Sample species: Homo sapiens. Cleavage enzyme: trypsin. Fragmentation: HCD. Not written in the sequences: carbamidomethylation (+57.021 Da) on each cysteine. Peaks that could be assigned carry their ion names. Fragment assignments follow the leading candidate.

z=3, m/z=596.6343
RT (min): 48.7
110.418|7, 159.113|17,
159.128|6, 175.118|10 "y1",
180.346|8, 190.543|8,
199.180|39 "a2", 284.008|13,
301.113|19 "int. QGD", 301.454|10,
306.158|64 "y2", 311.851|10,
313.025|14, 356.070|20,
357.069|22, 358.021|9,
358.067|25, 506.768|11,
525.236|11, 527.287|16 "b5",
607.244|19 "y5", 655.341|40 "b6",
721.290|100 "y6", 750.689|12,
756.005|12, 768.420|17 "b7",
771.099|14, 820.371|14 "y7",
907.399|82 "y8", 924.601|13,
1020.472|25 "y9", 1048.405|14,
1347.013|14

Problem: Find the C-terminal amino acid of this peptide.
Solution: R = arginine.

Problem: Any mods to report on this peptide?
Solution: No.

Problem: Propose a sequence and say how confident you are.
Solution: LIQGDQILSVNGEDMR 0.99

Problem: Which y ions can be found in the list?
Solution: y1, y2, y5, y6, y7, y8 and y9.

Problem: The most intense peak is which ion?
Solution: Peak at m/z 721.290, assigned y6: the last 6 residues (NGEDMR), charge 1+.

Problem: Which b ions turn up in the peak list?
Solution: b5, b6 and b7.

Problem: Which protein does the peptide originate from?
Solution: InaD-like protein (PATJ, Q8NI35), residues 1574 to 1589.